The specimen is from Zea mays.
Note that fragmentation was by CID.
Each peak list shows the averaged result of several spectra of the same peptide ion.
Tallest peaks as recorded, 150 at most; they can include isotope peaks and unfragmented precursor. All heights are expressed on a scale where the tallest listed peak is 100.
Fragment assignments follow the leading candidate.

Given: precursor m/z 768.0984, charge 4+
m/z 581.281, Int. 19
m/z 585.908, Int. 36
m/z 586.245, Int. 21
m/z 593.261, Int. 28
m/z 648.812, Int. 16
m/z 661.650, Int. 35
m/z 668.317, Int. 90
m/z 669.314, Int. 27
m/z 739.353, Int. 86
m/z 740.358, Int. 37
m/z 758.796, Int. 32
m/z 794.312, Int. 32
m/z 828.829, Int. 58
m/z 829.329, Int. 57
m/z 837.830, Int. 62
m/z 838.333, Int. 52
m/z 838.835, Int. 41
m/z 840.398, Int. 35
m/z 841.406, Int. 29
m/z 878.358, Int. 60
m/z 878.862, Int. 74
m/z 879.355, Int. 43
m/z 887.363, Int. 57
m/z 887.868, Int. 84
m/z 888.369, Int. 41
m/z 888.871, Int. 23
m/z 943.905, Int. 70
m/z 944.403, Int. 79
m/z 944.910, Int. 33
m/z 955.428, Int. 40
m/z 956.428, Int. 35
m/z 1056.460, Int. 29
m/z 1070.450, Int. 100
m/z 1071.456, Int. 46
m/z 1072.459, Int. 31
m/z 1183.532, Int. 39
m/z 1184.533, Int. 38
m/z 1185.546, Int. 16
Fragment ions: [(581.281, "y5"), (668.317, "y6 +S"), (739.353, "y7 +A"), (840.398, "y8 +T"), (955.428, "y9 +D"), (1070.450, "y10 +D"), (1183.532, "y11 +L"), (648.812, "y12²⁺ +L"), (1056.460, "b8"), (758.796, "b12²⁺"), (794.312, "b13²⁺ +A"), (837.830, "b14²⁺ +S"), (887.363, "b15²⁺ +V"), (943.905, "b16²⁺ +L"), (828.829, "b14-H2O²⁺"), (878.358, "b15-H2O²⁺"), (878.862, "b15-NH3²⁺"), (669.314, "y6 isotope"), (740.358, "y7 isotope"), (829.329, "b14-H2O²⁺ isotope"), (838.333, "b14²⁺ isotope"), (838.835, "b14²⁺ 2nd isotope"), (841.406, "y8 isotope"), (879.355, "b15-NH3²⁺ isotope"), (887.868, "b15²⁺ isotope"), (888.369, "b15²⁺ 2nd isotope"), (888.871, "b15²⁺ 3rd isotope"), (944.403, "b16²⁺ isotope"), (944.910, "b16²⁺ 2nd isotope"), (956.428, "y9 isotope"), (1071.456, "y10 isotope"), (1072.459, "y10 2nd isotope"), (1184.533, "y11 isotope"), (1185.546, "y11 2nd isotope")]
Possible sequences:
- LHFHDC(+57.02)FVQGC(+57.02)DASVLLDDTASFTGEK | 0.90
Modified residues: carbamidomethylation on C6 and carbamidomethylation on C11 | Calculated mass: 3068.3644 Da | Cleavages seen: 12 of 26